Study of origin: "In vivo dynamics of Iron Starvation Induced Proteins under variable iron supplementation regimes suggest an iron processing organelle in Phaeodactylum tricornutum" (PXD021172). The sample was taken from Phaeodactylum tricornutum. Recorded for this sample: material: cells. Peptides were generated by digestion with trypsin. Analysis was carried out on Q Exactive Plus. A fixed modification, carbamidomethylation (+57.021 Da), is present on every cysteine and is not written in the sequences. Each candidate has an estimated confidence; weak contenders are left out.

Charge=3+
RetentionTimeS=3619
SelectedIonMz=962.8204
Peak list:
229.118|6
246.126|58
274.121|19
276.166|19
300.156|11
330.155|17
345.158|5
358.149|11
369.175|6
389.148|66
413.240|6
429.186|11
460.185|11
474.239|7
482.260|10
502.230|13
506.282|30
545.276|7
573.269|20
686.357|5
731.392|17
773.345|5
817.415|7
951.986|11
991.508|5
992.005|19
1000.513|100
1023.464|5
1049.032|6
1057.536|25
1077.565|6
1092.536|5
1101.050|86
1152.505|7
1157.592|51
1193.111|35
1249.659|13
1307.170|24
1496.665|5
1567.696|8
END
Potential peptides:
#1 CIDLAISNPPTAGDRVEIFNQVAETR [almost certain, 99%]
Elemental formula: C123H200N36O42S; Intensity explained: 83%; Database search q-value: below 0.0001; Source protein: NAD-dependent epimerase/dehydratase domain-containing protein (PTTT1_LOCUS6303, A0A8J9S0J9); Position in protein: 223-248; Neutral mass: 2885.439 Da; Order not fixed by the main ion series: C1-I2, P10-D14, R15-E17, I18-F19, Q21-E24, T25-R26
Labelled peaks: ID internal (229.118), a2 (246.126), b2 (274.121), y2 (276.166), DLA internal (300.156), b3 (389.148), IDLA internal (413.240), a4 (474.239), b4 (502.230), a5 (545.276), b5 (573.269), b6 (686.357), y12++ (731.392), y7 (817.415), y17++ (951.986), y18-H2O++ (991.508), y18-NH3++ (992.005), y18++ (1000.513), y19-NH3++ (1049.032), y19++ (1057.536), y9 (1077.565), b20++ (1092.536), y20++ (1101.050), y21++ (1157.592), y22++ (1193.111), y23++ (1249.659), y24++ (1307.170)